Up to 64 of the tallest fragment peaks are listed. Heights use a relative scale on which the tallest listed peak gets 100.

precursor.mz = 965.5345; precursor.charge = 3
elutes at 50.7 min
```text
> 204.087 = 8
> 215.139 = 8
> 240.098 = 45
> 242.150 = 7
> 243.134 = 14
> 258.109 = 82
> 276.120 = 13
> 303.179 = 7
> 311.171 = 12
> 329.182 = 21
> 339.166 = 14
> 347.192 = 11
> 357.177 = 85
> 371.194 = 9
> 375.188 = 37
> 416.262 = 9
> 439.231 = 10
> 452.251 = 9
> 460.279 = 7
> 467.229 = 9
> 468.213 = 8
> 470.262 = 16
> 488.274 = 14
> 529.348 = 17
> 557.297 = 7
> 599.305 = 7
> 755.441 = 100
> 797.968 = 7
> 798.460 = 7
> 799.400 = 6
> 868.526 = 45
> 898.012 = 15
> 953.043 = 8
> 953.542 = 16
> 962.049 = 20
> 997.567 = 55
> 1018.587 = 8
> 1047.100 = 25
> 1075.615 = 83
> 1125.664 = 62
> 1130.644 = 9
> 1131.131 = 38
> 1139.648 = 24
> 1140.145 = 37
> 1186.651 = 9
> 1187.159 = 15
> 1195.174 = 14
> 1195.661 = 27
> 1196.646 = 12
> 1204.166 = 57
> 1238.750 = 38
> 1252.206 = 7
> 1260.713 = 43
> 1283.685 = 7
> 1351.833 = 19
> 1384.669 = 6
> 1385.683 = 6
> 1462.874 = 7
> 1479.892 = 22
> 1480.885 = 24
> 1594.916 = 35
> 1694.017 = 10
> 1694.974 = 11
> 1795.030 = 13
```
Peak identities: y2 +QR at 303.18; y3 +L at 416.26; y4 +L at 529.35; y6 +PE at 755.44; y7 +L at 868.53; y8 +E at 997.57; y9 +K at 1125.66; y10 +I at 1238.75; y11 +L at 1351.83; y12 +Q at 1479.89; y13 +D at 1594.92; y13++ at 797.97; y15 +TV at 1795.03; y15++ at 898.01; y16++ +Q at 962.05; y17++ +I at 1018.59; y18++ +G at 1047.10; y19++ +G at 1075.62; y20++ +Q at 1139.65; y21++ +E at 1204.17; y22++ +I at 1260.71; b3 +STS at 276.12; b4 +V at 375.19; b5 +I at 488.27; y12-NH3 at 1462.87; y16-H2O++ at 953.04; y16-NH3++ at 953.54; y20-H2O++ at 1130.64; y20-NH3++ at 1131.13; y21-H2O++ at 1195.17; y21-NH3++ at 1195.66; y22-NH3++ at 1252.21; b3-H2O at 258.11; b4-H2O at 357.18; b5-H2O at 470.26; b6-H2O at 599.31; a4 at 347.19; a5 at 460.28; int IE-CO at 215.14; int IQ at 242.15; int IE at 243.13; int QTV-H2O at 311.17; int QTV at 329.18; int IEQ at 371.19; y20++ 13C at 1140.15; y12 13C at 1480.89
Sequences that fit:
1) STSVIEQGGIQTVDQLIKELPELLQR 0.99
Formula: C126H216N34O43 | Calculated monoisotopic mass: 2893.5761 Da | Precursor mass error: +1.9 ppm | Precursor neutral mass: 2893.582 Da

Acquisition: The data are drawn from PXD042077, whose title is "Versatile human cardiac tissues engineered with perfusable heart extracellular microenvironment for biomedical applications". The sample originates from Sus scrofa domesticus. Conditions of this sample: material: decellularized heart extracellular matrix hydrogel. Proteolysis: trypsin. MS2 spectra: HCD, acquired on Q Exactive HF.